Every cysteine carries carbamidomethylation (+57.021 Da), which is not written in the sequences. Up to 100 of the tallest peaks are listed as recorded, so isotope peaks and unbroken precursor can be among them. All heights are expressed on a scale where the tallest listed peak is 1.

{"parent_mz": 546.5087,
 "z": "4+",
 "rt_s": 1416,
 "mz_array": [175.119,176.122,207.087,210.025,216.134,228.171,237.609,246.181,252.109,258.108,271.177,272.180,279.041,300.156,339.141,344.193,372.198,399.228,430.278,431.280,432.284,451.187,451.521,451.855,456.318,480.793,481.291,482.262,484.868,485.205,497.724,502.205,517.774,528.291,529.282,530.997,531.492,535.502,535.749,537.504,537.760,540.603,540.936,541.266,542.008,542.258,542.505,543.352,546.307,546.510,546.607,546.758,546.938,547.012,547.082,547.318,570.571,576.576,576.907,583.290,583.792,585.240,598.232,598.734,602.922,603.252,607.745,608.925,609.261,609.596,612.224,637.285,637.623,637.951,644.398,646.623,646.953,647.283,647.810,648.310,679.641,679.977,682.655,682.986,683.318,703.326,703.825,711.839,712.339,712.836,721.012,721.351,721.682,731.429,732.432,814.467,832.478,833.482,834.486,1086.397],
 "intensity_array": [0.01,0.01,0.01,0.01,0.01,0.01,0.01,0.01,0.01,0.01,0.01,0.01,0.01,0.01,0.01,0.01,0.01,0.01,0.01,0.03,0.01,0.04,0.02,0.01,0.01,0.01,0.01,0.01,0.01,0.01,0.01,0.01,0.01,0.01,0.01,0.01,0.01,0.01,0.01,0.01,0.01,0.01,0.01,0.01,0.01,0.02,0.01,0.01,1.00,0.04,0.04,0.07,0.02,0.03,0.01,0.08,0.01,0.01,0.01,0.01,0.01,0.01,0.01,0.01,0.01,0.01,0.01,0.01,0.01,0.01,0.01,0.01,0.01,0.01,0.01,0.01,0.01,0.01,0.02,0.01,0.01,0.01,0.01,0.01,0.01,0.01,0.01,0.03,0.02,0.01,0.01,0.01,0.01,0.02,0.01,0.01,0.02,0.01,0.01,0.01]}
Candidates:
- HNSYTCEATHKTSTSPIVK with a sodium ion in place of a proton (+21.982 Da); the site is not settled (0.90)
Ions assigned: y2 246.181 | y4 456.318 | y5 543.352 | y5^2+ 272.180 | y6 644.398 | y7 731.429 | y8 832.478 | y9^2+ 480.793 | y18^3+ 682.655 | b2 252.109 | b3 339.141 | b4 502.205 | b5 603.252 | b9 1086.397 | b10^2+ 612.224 | b11^3+ 451.187 | b12^3+ 484.868 | b15^3+ 576.576 | b16^3+ 608.925 | b17^3+ 646.623 | b18^3+ 679.641 | y2-18 228.171 | y8-18 814.467 | b5-18 585.240 | parent-18^4+ 542.008 | parent-17^4+ 542.258 | parent^4+ 546.510 | b11^3+ 13C 451.521 | b11^3+ 13C2 451.855 | y9^2+ 13C 481.291 | b12^3+ 13C 485.205 | parent-17^4+ 13C 542.505 | parent^4+ 13C 546.758 | parent^4+ 13C2 547.012 | b15^3+ 13C 576.907 | b16^3+ 13C 609.261 | b16^3+ 13C2 609.596 | b17^3+ 13C 646.953 | b17^3+ 13C2 647.283 | b18^3+ 13C 679.977 | y18^3+ 13C 682.986 | y18^3+ 13C2 683.318 | y7 13C 732.432 | y8 13C 833.482 | y8 13C2 834.486

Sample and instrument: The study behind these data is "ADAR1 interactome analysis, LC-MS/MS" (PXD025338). The sample is from Homo sapiens. The study examines how the E3 ubiquitin ligase SMURF2 regulates the RNA editing enzyme ADAR1p110 and its protein-protein interactions. Tagged ADAR1p110 or MYC-tagged proteins were immunoprecipitated from transduced HEK-293T cells and the co-purified proteins were identified by LC-MS/MS. enzyme=trypsin. Instrument: Q Exactive; fragmentation: HCD.